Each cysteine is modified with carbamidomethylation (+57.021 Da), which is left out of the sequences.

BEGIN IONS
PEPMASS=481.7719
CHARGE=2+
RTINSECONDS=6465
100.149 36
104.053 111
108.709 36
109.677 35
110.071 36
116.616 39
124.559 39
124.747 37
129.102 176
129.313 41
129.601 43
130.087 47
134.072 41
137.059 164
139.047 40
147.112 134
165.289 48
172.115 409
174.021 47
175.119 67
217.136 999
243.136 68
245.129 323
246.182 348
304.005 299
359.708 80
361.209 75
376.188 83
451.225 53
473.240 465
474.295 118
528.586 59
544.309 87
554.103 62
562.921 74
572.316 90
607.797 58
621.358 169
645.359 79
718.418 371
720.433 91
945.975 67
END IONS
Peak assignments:
104.053  Imm-M
129.102  y(1)-H2O
130.087  y(1)-NH3
147.112  y(1)
217.136  a(2)
245.129  b(2)
246.182  y(2)
359.708  y(6)^2
361.209  y(3)
376.188  int(FLD)
473.240  int(PFLD)
474.295  y(4)
621.358  y(5)
718.418  y(6)
Ranked matches:
#1 MIPFLDVK | secure
Formula: C46H75N9O11S
Precursor mass error: -1.5 ppm
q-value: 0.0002
Neutral mass: 961.529 Da
Stretches of unproven order: M1-I2

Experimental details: Sample from Helicobacter cinaedi CCUG 18818 = ATCC BAA-847. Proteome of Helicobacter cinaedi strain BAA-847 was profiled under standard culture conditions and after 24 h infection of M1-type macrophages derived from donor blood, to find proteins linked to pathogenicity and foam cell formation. Sample details: strain: ATCC BAA-847. For digestion, trypsin was used. The instrument in this experiment was Q Exactive HF.